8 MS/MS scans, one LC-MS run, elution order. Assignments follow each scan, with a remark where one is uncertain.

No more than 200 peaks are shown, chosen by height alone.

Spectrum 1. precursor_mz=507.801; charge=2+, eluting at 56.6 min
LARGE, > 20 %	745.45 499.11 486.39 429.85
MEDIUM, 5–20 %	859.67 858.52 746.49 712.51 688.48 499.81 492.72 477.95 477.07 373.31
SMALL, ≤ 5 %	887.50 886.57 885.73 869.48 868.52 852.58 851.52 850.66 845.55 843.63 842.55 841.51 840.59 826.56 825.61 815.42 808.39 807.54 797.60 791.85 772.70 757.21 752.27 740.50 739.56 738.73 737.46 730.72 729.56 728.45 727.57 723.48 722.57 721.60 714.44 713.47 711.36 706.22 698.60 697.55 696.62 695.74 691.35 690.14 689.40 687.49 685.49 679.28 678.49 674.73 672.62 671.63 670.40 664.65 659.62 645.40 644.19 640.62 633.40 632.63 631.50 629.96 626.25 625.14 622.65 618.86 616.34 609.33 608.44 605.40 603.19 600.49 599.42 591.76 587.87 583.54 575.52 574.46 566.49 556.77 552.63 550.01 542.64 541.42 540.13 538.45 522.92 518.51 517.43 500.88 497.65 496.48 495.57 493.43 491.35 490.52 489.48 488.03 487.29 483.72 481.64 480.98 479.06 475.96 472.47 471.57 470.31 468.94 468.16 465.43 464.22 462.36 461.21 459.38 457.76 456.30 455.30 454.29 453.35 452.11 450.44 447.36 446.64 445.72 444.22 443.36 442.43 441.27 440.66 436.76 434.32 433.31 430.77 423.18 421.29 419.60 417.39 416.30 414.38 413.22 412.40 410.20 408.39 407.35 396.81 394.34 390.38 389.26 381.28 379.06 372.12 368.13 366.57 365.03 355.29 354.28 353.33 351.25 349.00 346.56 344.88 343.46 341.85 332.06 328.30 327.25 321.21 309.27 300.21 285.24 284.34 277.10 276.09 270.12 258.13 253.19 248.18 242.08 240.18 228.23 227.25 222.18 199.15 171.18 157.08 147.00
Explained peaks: 389.26 [y(3)]; 574.46 [y(5)]; 688.48 [y(6)]; 745.45 [y(7)]; 373.31 [y(7)^2]; 858.52 [y(8)]; 429.85 [y(8)^2]; 157.08 [b(1)]; 270.12 [b(2)]; 868.52 [b(8)]; 728.45 [y(7)-17]; 499.11 [precursor-18^2]; 390.38 [y(3) M+1]; 575.52 [y(5) M+1]; 689.40 [y(6) M+1]; 729.56 [y(7)-17 M+1]; 746.49 [y(7) M+1]; 859.67 [y(8) M+1]; 869.48 [b(8) M+1]
Proposed peptide: [+43.0058]-ILGNGKLEK
Match confidence: 80%
Competing matches: none found

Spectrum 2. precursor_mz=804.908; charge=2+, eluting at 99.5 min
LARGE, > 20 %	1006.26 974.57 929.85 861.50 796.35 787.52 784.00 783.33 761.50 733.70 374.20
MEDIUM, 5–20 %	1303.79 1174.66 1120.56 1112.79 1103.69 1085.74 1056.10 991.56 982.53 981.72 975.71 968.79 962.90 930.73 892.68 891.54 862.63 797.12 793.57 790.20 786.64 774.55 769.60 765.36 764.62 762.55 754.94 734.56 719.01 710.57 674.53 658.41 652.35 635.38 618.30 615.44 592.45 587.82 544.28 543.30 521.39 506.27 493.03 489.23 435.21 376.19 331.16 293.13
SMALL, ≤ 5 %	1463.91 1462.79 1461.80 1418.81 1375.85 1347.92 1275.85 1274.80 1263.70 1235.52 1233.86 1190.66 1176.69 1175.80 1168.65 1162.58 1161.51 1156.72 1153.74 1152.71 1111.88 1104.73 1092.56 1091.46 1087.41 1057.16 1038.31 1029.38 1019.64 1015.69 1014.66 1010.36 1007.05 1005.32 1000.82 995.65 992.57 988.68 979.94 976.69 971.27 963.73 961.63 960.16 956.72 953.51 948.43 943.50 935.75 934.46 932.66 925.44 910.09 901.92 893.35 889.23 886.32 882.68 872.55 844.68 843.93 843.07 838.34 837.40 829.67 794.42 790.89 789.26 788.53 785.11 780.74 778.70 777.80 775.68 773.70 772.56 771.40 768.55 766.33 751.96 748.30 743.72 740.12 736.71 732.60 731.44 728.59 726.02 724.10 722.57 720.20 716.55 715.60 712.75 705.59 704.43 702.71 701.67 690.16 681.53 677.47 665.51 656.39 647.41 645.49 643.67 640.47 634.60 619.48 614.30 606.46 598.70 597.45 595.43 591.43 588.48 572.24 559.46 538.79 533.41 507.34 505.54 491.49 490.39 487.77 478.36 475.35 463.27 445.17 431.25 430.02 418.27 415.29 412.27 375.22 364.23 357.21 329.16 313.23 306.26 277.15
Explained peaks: 376.19 [y(4)]; 618.30 [y(6)]; 861.50 [y(8)]; 974.57 [y(9)]; 1103.69 [y(10)]; 1174.66 [y(11)]; 587.82 [y(11)^2]; 1303.79 [y(12)]; 306.26 [b(2)]; 435.21 [b(3)]; 506.27 [b(4)]; 635.38 [b(5)]; 748.30 [b(6)]; 991.56 [b(8)]; 1120.56 [b(9)]; 1462.79 [b(13)]; 733.70 [y(7) or y(13)^2]; 796.35 [precursor-18^2]; 507.34 [b(4) M+1]; 619.48 [y(6) M+1]; 862.63 [y(8) M+1]; 975.71 [y(9) M+1]; 992.57 [b(8) M+1]; 1104.73 [y(10) M+1]; 1175.80 [y(11) M+1]; 1463.91 [b(13) M+1]
Proposed peptide: [+43.0058]-VYEAEIKDELTAGK
Match confidence: 80%
Competing matches: none found

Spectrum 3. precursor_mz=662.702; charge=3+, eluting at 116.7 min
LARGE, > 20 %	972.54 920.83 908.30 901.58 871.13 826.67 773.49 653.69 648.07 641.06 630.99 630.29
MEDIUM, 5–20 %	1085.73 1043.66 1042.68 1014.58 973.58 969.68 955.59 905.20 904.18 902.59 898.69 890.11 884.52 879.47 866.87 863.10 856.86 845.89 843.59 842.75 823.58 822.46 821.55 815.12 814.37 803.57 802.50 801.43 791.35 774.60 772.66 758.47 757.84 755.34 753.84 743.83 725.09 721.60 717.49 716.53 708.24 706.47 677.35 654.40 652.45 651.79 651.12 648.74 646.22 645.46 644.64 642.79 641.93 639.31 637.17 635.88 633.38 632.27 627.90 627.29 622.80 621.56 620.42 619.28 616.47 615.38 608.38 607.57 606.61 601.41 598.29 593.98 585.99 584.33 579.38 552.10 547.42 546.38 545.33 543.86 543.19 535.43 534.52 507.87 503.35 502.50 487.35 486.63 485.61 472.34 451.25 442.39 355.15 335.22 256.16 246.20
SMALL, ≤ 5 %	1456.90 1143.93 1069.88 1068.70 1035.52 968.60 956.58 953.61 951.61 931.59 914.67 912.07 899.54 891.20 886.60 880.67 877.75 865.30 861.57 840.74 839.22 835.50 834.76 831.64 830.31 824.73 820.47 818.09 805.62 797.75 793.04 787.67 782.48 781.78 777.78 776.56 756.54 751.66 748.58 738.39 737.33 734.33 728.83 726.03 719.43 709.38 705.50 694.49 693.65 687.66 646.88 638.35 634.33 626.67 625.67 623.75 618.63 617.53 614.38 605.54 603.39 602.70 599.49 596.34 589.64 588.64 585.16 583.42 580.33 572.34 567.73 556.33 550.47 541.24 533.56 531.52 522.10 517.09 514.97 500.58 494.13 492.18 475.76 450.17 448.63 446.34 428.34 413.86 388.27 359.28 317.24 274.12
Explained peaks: 246.20 [y(2)]; 472.34 [y(4)]; 601.41 [y(5)]; 716.53 [y(6)]; 773.49 [y(7)]; 901.58 [y(8)]; 451.25 [y(8)^2]; 1014.58 [y(9)]; 507.87 [y(9)^2]; 721.60 [y(13)^2]; 826.67 [y(15)^2]; 908.30 [y(16)^2]; 335.22 [b(2)]; 545.33 [b(4)]; 843.59 [b(7)]; 972.54 [b(8)]; 1085.73 [b(9)]; 607.57 [b(10)^2]; 635.88 [b(11)^2]; 757.84 [b(13)^2]; 814.37 [b(14)^2]; 871.13 [b(15)^2]; 920.83 [b(16)^2]; 884.52 [y(8)-17]; 442.39 [y(8)-18^2]; 534.52 [b(9)-18^2]; 717.49 [y(6) M+1]; 774.60 [y(7) M+1]; 902.59 [y(8) M+1]; 973.58 [b(8) M+1]
Proposed peptide: [+43.0058]-KYPLLNAEIQGDELIVK
Match confidence: 50%
Competing matches: K[+43.0058]YPLLNAEIQGDELIVK (prob. 25%)
These differ only in where the modification sits.

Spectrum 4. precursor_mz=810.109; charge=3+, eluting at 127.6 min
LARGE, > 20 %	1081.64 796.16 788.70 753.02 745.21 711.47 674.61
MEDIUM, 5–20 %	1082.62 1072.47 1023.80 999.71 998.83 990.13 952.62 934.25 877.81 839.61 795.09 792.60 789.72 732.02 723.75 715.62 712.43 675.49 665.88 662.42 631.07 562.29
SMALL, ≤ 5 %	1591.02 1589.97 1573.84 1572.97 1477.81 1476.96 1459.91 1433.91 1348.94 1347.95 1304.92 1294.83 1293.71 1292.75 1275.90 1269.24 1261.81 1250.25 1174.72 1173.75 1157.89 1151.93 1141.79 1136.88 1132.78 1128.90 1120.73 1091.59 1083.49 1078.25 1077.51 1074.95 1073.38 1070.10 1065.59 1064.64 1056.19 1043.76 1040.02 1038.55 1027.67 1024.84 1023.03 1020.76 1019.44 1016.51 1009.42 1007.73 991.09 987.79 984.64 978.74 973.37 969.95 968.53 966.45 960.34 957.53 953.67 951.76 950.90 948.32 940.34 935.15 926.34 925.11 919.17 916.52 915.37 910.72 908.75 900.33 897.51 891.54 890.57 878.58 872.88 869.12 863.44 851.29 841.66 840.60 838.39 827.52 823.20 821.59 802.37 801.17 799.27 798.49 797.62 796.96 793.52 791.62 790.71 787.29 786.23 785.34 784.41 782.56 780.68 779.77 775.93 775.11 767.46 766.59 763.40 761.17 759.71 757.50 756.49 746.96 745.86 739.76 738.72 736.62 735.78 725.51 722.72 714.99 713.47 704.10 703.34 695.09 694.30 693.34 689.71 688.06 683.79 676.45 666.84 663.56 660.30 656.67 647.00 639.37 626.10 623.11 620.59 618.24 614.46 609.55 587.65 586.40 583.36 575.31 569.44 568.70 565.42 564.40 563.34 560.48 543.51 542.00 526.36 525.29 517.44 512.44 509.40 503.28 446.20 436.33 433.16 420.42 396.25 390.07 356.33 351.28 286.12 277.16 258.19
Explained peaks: 614.46 [y(5)]; 711.47 [y(6)]; 839.61 [y(7)]; 952.62 [y(8)]; 1023.80 [y(9)]; 512.44 [y(9)^2]; 674.61 [y(12)^2]; 732.02 [y(13)^2]; 796.16 [y(14)^2]; 877.81 [y(15)^2]; 934.25 [y(16)^2]; 998.83 [y(17)^2]; 1072.47 [y(18)^2]; 753.02 [y(19)^3]; 562.29 [b(4)]; 1081.64 [b(8)]; 1292.75 [b(10)]; 647.00 [b(10)^2]; 1476.96 [b(12)]; 1020.76 [b(17)^2]; 1064.64 [b(8)-17]; 563.34 [b(4) M+1]; 712.43 [y(6) M+1]; 840.60 [y(7) M+1]; 953.67 [y(8) M+1]; 1024.84 [y(9) M+1]; 1065.59 [b(8)-17 M+1]; 1082.62 [b(8) M+1]; 1293.71 [b(10) M+1]; 1477.81 [b(12) M+1]
Proposed peptide: [+43.0058]-ELFELYKDPNLAIKPPQLEK
Match confidence: 85%
Competing matches: none found
Matched intensity: 41%

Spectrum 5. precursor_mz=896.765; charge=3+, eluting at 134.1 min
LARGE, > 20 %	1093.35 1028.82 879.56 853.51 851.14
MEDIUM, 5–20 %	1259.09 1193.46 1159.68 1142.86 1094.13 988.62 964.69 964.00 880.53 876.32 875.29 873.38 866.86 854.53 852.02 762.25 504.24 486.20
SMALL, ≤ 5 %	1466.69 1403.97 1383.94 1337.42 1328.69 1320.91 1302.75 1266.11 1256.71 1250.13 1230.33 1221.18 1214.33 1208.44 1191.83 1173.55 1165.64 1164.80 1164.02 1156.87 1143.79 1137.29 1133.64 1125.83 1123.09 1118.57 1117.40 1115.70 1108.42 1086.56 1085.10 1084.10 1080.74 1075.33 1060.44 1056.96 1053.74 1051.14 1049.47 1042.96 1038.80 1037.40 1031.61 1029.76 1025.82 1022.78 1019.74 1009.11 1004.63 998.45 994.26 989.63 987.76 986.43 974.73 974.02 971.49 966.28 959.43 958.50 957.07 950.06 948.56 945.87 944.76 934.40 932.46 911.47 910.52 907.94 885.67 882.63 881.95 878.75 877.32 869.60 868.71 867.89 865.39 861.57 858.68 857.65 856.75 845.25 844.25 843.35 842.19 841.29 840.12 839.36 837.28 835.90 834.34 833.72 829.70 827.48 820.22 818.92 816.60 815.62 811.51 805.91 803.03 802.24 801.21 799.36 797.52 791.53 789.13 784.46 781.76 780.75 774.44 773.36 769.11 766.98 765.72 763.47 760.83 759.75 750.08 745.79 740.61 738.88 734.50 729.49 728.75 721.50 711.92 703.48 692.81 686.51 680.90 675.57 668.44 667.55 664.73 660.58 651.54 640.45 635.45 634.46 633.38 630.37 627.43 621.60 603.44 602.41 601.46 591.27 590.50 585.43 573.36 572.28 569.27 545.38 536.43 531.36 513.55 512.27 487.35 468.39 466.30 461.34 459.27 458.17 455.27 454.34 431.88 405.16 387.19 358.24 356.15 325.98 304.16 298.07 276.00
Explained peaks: 545.38 [y(4)]; 910.52 [y(7)]; 851.14 [y(15)^2]; 964.00 [y(17)^2]; 1028.82 [y(18)^2]; 1093.35 [y(19)^2]; 1142.86 [y(20)^2]; 504.24 [b(4)]; 633.38 [b(5)]; 762.25 [b(6)]; 875.29 [b(7)]; 988.62 [b(8)]; 853.51 [b(22)^3]; 387.19 [b(3)-18]; 486.20 [b(4)-18]; 487.35 [b(4)-18 M+1]; 634.46 [b(5) M+1]; 876.32 [b(7) M+1]; 911.47 [y(7) M+1]; 989.63 [b(8) M+1]
Proposed peptide: [+43.0058]-EMTVEELLPGAFSSEDLHDERKL
Match confidence: 90%
Competing matches: none found
Matched intensity: 46%

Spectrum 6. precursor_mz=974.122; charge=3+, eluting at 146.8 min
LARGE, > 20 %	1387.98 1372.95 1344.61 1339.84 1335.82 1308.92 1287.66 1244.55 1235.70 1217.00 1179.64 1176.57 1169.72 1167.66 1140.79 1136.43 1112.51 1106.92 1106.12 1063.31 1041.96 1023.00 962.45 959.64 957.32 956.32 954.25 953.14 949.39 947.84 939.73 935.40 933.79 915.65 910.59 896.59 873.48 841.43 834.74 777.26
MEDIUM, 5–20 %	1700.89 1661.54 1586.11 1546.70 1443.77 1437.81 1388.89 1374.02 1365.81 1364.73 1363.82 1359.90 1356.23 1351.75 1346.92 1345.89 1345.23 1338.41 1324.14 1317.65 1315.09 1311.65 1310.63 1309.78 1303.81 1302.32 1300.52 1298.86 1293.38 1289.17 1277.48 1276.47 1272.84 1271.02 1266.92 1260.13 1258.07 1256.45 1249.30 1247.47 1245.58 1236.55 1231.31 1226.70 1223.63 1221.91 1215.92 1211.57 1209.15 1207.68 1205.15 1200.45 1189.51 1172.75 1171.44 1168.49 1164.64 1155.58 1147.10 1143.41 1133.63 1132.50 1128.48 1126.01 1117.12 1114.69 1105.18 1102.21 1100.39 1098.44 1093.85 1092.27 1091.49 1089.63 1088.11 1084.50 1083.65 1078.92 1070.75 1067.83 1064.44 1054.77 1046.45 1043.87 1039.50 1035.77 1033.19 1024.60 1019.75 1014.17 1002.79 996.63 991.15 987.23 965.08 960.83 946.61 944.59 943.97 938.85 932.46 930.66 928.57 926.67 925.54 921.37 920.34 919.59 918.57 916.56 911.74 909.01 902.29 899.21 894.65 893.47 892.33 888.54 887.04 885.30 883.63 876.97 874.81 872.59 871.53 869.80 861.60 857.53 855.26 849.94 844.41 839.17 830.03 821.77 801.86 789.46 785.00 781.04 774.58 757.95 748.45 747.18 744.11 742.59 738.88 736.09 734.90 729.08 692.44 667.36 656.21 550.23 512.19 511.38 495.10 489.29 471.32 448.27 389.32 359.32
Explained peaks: no ion series assigned
Proposed peptide: none found

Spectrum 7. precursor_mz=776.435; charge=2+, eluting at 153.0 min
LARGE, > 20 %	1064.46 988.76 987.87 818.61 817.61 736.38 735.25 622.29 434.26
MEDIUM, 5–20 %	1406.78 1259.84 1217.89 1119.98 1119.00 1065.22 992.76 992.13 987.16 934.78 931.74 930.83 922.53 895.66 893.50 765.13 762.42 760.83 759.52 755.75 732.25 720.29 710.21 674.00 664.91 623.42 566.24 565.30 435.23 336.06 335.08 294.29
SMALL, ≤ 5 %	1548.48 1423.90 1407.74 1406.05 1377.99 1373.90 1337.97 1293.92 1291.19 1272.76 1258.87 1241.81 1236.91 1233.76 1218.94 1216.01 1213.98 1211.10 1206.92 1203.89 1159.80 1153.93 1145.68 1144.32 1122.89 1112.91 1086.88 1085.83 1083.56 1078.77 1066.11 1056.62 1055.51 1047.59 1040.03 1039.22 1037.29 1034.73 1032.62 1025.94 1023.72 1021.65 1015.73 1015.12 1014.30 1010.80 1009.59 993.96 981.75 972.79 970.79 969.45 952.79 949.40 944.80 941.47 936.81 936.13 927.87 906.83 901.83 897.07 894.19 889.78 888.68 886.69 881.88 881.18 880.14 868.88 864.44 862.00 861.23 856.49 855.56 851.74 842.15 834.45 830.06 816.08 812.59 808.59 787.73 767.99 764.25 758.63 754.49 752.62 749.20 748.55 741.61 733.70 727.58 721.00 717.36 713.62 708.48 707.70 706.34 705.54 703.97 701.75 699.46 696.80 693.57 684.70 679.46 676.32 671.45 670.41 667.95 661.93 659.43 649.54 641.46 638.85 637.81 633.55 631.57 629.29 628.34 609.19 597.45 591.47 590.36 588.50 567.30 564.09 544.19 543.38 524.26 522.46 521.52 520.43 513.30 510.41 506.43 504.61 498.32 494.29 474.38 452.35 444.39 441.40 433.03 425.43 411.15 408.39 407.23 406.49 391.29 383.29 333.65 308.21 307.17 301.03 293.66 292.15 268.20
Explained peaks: 294.29 [y(2)]; 407.23 [y(3)]; 520.43 [y(4)]; 633.55 [y(5)]; 817.61 [y(7)]; 930.83 [y(8)]; 987.87 [y(9)]; 1217.89 [y(11)]; 335.08 [b(2)]; 434.26 [b(3)]; 565.30 [b(4)]; 622.29 [b(5)]; 735.25 [b(6)]; 1032.62 [b(9)]; 1145.68 [b(10)]; 1258.87 [b(11)]; 435.23 [b(3) M+1]; 521.52 [y(4) M+1]; 566.24 [b(4) M+1]; 623.42 [b(5) M+1]; 736.38 [b(6) M+1]; 1218.94 [y(11) M+1]
Proposed peptide: [+43.0058]-YQVMGIPSLLIFK
Match confidence: 90%
Competing matches: none found
Matched intensity: 36%

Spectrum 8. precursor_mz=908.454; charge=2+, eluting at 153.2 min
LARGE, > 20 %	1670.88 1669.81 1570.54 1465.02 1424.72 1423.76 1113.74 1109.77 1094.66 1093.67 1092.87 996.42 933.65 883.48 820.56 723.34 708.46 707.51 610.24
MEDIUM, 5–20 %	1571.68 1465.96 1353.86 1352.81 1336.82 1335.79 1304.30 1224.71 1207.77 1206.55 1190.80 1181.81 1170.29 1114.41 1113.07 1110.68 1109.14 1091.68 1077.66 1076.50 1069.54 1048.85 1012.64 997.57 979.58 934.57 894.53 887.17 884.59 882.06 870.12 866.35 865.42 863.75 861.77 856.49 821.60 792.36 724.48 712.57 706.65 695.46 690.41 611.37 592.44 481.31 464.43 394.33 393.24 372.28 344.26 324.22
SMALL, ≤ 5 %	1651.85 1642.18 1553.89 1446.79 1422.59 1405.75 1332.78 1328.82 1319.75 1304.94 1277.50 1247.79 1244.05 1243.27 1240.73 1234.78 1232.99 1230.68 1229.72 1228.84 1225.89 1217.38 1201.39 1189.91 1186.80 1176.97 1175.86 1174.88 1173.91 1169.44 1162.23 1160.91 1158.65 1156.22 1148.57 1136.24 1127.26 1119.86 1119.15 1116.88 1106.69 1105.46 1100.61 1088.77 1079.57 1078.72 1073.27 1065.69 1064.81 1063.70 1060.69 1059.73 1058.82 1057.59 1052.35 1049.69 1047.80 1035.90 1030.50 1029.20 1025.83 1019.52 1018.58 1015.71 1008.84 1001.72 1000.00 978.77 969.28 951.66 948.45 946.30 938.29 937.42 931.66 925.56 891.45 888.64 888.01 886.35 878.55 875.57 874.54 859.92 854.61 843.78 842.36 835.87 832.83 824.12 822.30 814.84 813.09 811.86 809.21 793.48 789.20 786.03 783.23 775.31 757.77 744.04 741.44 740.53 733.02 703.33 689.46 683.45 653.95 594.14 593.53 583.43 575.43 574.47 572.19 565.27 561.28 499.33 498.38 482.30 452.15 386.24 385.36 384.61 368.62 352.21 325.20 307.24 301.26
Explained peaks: 393.24 [y(3)]; 464.43 [y(4)]; 592.44 [y(5)]; 707.51 [y(6)]; 820.56 [y(7)]; 933.65 [y(8)]; 1093.67 [y(9)]; 1335.79 [y(11)]; 1465.02 [y(12)]; 352.21 [b(2)]; 481.31 [b(3)]; 610.24 [b(4)]; 723.34 [b(5)]; 883.48 [b(6)]; 996.42 [b(7)]; 1109.77 [b(8)]; 1224.71 [b(9)]; 1352.81 [b(10)]; 1423.76 [b(11)]; 1669.81 [b(13)]; 1076.50 [y(9)-17]; 865.42 [b(6)-18]; 1091.68 [b(8)-18]; 1405.75 [b(11)-18]; 1651.85 [b(13)-18]; 324.22 [a(2)]; 695.46 [a(5)]; 1206.55 [b(9)-18 or y(10)]; 394.33 [y(3) M+1]; 482.30 [b(3) M+1]; 593.53 [y(5) M+1]; 611.37 [b(4) M+1]; 708.46 [y(6) M+1]; 724.48 [b(5) M+1]; 821.60 [y(7) M+1]; 884.59 [b(6) M+1]; 934.57 [y(8) M+1]; 997.57 [b(7) M+1]; 1077.66 [y(9)-17 M+1]; 1094.66 [y(9) M+1]; 1110.68 [b(8) M+1]; 1225.89 [b(9) M+1]; 1336.82 [y(11) M+1]; 1353.86 [b(10) M+1]; 1424.72 [b(11) M+1]; 1465.96 [y(12) M+1]; 1670.88 [b(13) M+1]
Proposed peptide: [+57.0215]-FFEEIC[+57.0215]LLDQAFVK
Match confidence: 75%
Competing matches: none found

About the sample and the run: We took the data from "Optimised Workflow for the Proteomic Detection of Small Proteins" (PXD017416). Source species: Bacillus subtilis subsp. subtilis str. 168. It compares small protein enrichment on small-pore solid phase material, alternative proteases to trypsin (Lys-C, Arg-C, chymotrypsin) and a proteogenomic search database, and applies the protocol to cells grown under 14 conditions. Sample conditions: strain: 168 trp+; material: cells; extract: Lys-C digest; method: LTQ Orbitrap Elite, CID. Proteins were cut into peptides with trypsin. Ions fragmented via CID. MS2 resolution: low (0.5 m/z tolerance).